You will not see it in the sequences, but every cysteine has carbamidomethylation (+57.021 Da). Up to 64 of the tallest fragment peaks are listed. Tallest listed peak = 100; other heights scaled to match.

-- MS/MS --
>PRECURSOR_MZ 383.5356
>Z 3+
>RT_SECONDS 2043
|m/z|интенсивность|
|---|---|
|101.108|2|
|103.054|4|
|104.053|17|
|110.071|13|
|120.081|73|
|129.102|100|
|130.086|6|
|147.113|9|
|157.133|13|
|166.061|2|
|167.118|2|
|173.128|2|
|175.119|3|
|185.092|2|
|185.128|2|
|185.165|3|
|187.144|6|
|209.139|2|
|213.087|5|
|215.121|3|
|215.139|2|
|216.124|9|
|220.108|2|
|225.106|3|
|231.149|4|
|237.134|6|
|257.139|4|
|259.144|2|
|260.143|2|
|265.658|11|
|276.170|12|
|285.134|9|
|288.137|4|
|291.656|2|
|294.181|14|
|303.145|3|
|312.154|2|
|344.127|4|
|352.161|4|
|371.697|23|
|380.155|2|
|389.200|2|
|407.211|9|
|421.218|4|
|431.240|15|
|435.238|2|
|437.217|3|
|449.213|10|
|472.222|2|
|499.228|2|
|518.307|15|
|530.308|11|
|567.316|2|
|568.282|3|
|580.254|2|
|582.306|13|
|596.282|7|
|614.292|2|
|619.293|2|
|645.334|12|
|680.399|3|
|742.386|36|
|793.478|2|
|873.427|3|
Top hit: FKMPDVHFK
Posterior probability: 99%
Alternatives: nothing close
PTMs: none
Calculated monoisotopic mass: 1147.5848 Da
Error: +0.1 ppm
Cleavages seen: 7 of 8
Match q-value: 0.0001
From protein: Neuroblast differentiation-associated protein AHNAK (AHNAK, Q09666)
Residues: 4507-4515
Order taken from the database: F1-K2
Peak assignments: 129.102 (y1-H2O), 120.081 (imm(F)), 742.386 (y6), 371.697 (y6 2+), 104.053 (imm(M)), 431.240 (y3), 294.181 (y2), 110.071 (imm(H)), 276.170 (b2), 645.334 (y5), 530.308 (y4), 265.658 (y4 2+), 449.213 (PDVH internal), 147.113 (y1), 285.134 (HF internal), 216.124 (y3 2+), 407.211 (b3), 596.282 (PDVHF internal), 130.086 (y1-NH3), 237.134 (VH internal), 213.087 (PD internal), 352.161 (DVH internal), 257.139 (HF-CO internal), 344.127 (MPD internal), 873.427 (y7), 437.217 (y7 2+), 312.154 (PDV internal), 259.144 (b2-NH3), 389.200 (b3-H2O), 260.143 (KM internal), 101.108 (imm(K)), 499.228 (DVHF internal), 619.293 (b5), 472.222 (KMPD internal), 209.139 (VH-CO internal), 185.092 (PD-CO internal)

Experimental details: Organism of origin: Homo sapiens. Sample details: material: right atrium biopsy; clinical group: mitral valve regurgitation; fraction: 5. The protease here was trypsin. Instrument: Q Exactive; fragmentation: HCD.